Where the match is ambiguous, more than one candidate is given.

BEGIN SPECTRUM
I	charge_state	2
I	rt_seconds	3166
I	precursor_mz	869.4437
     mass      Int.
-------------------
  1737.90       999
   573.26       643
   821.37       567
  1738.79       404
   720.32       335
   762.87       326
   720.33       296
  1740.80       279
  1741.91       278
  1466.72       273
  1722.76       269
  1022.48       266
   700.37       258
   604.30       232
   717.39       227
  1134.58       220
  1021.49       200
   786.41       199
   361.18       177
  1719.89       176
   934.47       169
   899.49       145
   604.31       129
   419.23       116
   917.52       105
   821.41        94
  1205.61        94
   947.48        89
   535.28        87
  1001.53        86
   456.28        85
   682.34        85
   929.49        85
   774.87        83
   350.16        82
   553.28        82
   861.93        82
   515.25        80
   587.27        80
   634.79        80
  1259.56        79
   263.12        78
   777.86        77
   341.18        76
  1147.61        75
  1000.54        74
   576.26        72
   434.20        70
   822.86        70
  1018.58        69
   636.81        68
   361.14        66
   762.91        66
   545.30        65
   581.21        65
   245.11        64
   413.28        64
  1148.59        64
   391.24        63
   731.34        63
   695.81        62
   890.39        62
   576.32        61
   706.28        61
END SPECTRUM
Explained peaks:
361.18  y3 +GER
573.26  y5 +PD
720.33  y6 +F
821.37  y7 +T
934.47  y8 +L
1021.49  y9 +S
1134.58  y10 +L
1205.61  y11 +A
1466.72  y13 +FN
419.23  b4
604.31  b6 +NA
717.39  b7 +L
917.52  b9 +SL
1018.58  b10 +T
774.87  y14-NH3^2
515.25  b5-H2O
587.27  b6-NH3
700.37  b7-NH3
786.41  b8-H2O
899.49  b9-H2O
1000.54  b10-H2O
1001.53  b10-NH3
1147.61  b11-H2O
1148.59  b11-NH3
391.24  a4
Suggested sequence: TAVFNALSLTFPDGER (99%)
Mods: none | Elemental formula: C78H120N20O25 | Monoisotopic mass: 1736.8733 Da | Share of listed intensity explained: 44% | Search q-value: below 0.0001 | Source protein: Metal-dependent hydrolase (CCNA_01406, A0A0H3C6G1) | Position in protein: 41-56 | Organism: Caulobacter vibrioides | Residues the ladder does not order: T1-V3, P12-D13, G14-R16

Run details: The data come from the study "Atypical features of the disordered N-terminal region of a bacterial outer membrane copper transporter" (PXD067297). Sample species: Caulobacter vibrioides NA1000. Digest: trypsin. Spectra were acquired on timsTOF Pro.